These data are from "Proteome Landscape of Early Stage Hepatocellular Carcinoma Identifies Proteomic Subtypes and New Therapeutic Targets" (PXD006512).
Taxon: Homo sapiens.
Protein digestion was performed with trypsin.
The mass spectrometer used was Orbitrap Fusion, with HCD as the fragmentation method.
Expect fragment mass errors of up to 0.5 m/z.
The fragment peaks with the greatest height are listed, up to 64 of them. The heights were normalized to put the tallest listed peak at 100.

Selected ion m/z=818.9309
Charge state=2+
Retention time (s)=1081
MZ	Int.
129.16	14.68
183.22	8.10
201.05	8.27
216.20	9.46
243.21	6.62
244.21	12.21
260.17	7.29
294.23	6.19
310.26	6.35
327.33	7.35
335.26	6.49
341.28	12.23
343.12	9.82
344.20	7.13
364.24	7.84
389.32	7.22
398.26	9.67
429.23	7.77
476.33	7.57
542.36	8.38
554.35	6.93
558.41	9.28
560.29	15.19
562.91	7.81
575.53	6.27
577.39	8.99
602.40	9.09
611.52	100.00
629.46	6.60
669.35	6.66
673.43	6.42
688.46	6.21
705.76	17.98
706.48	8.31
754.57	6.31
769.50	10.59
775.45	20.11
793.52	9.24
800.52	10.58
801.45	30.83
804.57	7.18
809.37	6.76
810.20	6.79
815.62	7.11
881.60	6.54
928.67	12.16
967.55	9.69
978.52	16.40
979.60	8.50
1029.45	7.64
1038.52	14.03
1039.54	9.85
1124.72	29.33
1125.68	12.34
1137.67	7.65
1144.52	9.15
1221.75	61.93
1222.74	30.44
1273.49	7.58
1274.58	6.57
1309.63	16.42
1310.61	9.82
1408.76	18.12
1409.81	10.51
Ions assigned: 611.52 (y10 2+); 1221.75 (y10); 1222.74 (y10 iso1); 1124.72 (y9); 129.16 (y1-H2O); 1125.68 (y9 iso1); 244.21 (y2); 928.67 (y7); 398.26 (b4-H2O); 558.41 (y4); 602.40 (y10-H2O 2+); 201.05 (b2); 183.22 (b2-H2O); 562.91 (y9 2+); 429.23 (y3); 804.57 (b8-H2O); 815.62 (y6); 810.20 (precursor-H2O 2+); 669.35 (y5-H2O); 754.57 (y13 2+)
Putative peptide: EATNPPVIQEEK[Carbamidomethyl]PK
Certainty: 90%
Theoretical neutral mass: 1635.8468 Da; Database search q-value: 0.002; Protein's organism: Homo sapiens